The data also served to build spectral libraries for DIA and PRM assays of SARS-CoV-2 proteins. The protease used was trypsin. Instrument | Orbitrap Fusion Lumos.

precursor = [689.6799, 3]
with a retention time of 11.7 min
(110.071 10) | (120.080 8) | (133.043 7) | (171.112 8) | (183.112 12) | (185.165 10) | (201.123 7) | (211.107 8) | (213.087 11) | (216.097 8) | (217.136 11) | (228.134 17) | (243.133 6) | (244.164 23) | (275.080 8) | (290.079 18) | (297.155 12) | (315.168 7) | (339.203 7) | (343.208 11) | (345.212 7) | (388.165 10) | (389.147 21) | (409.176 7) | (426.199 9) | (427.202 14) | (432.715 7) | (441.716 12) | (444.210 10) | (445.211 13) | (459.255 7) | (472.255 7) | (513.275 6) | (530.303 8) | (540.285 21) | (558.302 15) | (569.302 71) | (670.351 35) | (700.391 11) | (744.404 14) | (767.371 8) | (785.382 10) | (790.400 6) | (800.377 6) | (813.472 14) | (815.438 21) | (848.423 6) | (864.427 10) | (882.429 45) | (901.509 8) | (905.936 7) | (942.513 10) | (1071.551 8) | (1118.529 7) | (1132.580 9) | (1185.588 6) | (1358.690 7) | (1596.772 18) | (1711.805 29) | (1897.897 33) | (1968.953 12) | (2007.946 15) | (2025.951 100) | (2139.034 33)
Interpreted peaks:
- 343.208: y3
- 472.255: y4
- 569.302: y5
- 670.351: y6
- 785.382: y7
- 882.429: y8
- 441.716: y8^2
- 700.391: b6
- 813.472: b7
- 942.513: b8
- 1071.551: b9
- 1185.588: b10
- 767.371: y7-H2O
- 864.427: y8-H2O
- 432.715: y8-H2O^2
- 339.203: b3-H2O
Assignment: DKLTELLEENPDTPEAPR [0.99]
Backbone bonds with an ion: 10 of 17 | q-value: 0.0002 | Measured neutral mass: 2066.018 Da | Order taken from the database: D1-L6, A16-R18